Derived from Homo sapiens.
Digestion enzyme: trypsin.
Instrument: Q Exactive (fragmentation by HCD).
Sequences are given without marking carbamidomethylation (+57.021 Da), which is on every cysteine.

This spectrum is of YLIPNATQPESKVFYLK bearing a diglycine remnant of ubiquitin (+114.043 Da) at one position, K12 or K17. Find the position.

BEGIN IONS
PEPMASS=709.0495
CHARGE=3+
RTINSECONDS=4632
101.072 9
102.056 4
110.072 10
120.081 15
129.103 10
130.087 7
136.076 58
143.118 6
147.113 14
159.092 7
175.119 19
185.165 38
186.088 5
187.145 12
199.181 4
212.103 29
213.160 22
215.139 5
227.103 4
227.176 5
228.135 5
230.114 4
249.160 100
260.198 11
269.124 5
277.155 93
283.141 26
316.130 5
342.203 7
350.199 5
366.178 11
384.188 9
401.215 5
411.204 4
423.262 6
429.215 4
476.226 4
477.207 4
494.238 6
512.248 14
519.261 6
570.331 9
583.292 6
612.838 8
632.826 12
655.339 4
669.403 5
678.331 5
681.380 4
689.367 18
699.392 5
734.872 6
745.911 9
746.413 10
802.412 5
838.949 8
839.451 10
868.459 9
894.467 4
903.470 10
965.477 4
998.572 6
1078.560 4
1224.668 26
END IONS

K12 bears the modification, and the peptide is YLIPNATQPESK(+114.04)VFYLK. The modification must be on K12, not on K17, to fit y1 at 147.113, y2 at 260.198 and y4 at 570.331.

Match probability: 0.99
What each peak is:
y1 147.11
y2 260.20
y3 423.26
y4 570.33
y5 669.40
y7 998.57
y9 1224.67
y9(2+) 612.84
y14(2+) 868.46
b2 277.16
y1-H2O 129.10
y1-NH3 130.09
a2 249.16
int(NA) 186.09
int(LI-CO) 199.18
int(PN) 212.10
int(PE) 227.10
int(LI) 227.18
int(TQ) 230.11
int(PNA) 283.14
int(PNAT) 384.19
int(PNATQ) 512.25
int(PESK(+114.04)V) 655.34
int(PESK(+114.04)VF) 802.41
imm. Q 101.07
imm. E 102.06
imm. F 120.08
imm. Y 136.08